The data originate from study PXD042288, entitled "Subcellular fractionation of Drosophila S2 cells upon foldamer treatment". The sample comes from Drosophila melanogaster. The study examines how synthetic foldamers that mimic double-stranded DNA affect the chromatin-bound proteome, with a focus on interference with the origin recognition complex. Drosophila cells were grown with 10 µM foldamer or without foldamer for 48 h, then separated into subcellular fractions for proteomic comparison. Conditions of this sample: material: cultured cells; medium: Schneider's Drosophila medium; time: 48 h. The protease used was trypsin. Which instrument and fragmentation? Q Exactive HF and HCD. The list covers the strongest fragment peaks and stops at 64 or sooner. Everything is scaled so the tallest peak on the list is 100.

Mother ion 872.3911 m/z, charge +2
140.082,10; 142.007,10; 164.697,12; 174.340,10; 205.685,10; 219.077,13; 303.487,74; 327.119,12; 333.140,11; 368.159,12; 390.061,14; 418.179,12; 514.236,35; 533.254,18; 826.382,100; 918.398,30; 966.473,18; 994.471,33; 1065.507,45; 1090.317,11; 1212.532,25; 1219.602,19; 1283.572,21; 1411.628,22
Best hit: RGGNEPTNPAAM[+15.9949]AQGQE
Confidence: highly likely, 90%
Other candidates: -
Calculated monoisotopic mass: 1742.7642 Da; Mass error: +2.0 ppm; Cleavages seen: 7 of 16; Protein match: T-complex protein 1 subunit gamma (CCT3, P48605); Residues: 528-544; Organism: Drosophila melanogaster
Marked peaks: 333.140 y3; 514.236 b5; 533.254 b11^2; 826.382 b8; 918.398 y9; 966.473 a10; 994.471 b10; 1065.507 b11; 1212.532 b12; 1283.572 b13; 1411.628 b14